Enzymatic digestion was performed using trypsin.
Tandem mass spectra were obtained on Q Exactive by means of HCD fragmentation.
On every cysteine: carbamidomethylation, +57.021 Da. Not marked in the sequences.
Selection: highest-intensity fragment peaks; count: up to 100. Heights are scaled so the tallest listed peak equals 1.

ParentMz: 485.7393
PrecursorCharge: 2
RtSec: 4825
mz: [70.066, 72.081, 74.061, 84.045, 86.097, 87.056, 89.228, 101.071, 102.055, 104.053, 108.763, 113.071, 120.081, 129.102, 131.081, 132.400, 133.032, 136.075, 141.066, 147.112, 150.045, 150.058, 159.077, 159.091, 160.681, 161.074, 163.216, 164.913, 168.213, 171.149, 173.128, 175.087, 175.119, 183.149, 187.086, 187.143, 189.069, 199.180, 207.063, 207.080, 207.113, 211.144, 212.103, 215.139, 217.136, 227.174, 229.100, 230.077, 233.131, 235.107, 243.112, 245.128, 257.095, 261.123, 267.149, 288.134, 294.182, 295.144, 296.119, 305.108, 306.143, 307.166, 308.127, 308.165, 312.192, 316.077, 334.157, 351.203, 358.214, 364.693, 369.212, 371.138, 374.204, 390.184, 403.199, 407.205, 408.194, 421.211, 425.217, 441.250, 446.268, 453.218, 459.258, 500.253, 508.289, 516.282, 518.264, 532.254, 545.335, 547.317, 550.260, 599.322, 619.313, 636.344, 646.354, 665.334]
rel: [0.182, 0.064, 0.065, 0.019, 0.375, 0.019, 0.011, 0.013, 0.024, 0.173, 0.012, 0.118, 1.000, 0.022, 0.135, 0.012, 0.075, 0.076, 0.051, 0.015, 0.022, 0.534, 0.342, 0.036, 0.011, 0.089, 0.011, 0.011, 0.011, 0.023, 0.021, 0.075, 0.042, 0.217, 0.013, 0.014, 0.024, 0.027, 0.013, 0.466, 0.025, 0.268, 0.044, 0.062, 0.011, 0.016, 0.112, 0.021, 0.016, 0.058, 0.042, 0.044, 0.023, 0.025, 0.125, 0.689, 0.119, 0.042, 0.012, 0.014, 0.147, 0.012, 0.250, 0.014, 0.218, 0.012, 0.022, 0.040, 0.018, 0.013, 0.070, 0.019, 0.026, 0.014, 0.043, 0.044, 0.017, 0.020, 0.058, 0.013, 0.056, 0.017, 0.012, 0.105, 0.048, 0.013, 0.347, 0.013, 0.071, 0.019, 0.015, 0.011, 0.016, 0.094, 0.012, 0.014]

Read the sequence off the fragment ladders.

The 2+ precursor ion, m/z 485.7393, has neutral mass 969.464 Da.

Stepping through the y ions from the C-terminus, beginning from water plus a proton (19.018):
y1 150.058: +131.040 = M
y2 207.080: +57.022 = G
y3 308.127: +101.047 = T
y4 421.211: +113.084 = L/I
y5 518.264: +97.053 = P
y6 665.334: +147.070 = F
Subtract the last y ion from the whole peptide (MH+): 305.14 = a stretch of undetermined residues

b fragments, read from the N-terminus, starting with one proton (1.007):
b2 159.077: +158.070 = a gap (could be A + S, or G + T, in either order)
b3 306.143: +147.066 = F
b4 453.218: +147.075 = F
b5 550.260: +97.042 = P

Combined: {158.070}FFPLTGM. These steps give only the mass of each gap. I and L are not distinguished.

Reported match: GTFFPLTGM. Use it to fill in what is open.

GT accounts for the 158.070 gap (calc. 158.069).
Whole peptide: calculated 969.463 Da, measured 969.464.

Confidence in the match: 99%
Interpreted peaks:
y1 150.058
y2 207.080
y3 308.127
y4 421.211
y5 518.264
y6 665.334
b2 159.077
b3 306.143
b4 453.218
b5 550.260
y2-H2O 189.069
y4-H2O 403.199
y5-H2O 500.253
b2-H2O 141.066
b3-H2O 288.134
b5-H2O 532.254
a2 131.081
a4 425.217
internal-PL-CO 183.149
internal-LT-CO 187.143
internal-PL 211.144
internal-LT 215.139
internal-FP-CO 217.136
internal-FP 245.128
internal-FF-CO 267.149
internal-PLT-H2O 294.182
internal-FF 295.144
internal-PLT 312.192
internal-FPL 358.214
internal-PLTG 369.212
internal-FPLT 459.258
imm P 70.066
imm T 74.061
imm L/I 86.097
imm M 104.053
imm F 120.081